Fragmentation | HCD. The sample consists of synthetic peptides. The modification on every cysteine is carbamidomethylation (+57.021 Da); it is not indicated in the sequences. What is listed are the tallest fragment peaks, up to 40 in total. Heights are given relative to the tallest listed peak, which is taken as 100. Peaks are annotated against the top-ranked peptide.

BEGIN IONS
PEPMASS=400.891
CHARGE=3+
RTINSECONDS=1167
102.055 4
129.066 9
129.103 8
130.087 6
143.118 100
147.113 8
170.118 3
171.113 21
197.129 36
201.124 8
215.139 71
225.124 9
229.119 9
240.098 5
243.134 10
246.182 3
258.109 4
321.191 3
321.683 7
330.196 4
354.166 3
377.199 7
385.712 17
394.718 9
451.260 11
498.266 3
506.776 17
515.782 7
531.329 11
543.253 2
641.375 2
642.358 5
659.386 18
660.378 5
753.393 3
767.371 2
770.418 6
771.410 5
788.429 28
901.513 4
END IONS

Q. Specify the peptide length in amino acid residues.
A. It contains 10 residues.

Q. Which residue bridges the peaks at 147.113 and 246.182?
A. Gap 99.069: valine (V), residue mass 99.068.

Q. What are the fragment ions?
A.
| m/z | ion |
|---|---|
| 147.113 | y1 |
| 246.182 | y2 |
| 531.329 | y4 |
| 659.386 | y5 |
| 330.196 | y5^2+ |
| 788.429 | y6 |
| 394.718 | y6^2+ |
| 901.513 | y7 |
| 451.260 | y7^2+ |
| 515.782 | y8^2+ |
| 171.113 | b2 |
| 129.103 | y1-18 |
| 130.087 | y1-17 |
| 641.375 | y5-18 |
| 642.358 | y5-17 |
| 321.191 | y5-18^2+ |
| 321.683 | y5-17^2+ |
| 770.418 | y6-18 |
| 385.712 | y6-18^2+ |
| 506.776 | y8-18^2+ |
| 143.118 | a2 |
| 201.124 | internal-VE-28 |
| 215.139 | internal-EI-28 |
| 225.124 | internal-EI-18 |
| 229.119 | internal-VE |
| 240.098 | internal-EQ-18 |
| 243.134 | internal-EI |
| 258.109 | internal-EQ |
| 543.253 | internal-EQER |
| 102.055 | Imm-E |

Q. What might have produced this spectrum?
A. AVEIEQERVK
Confidence: 0.99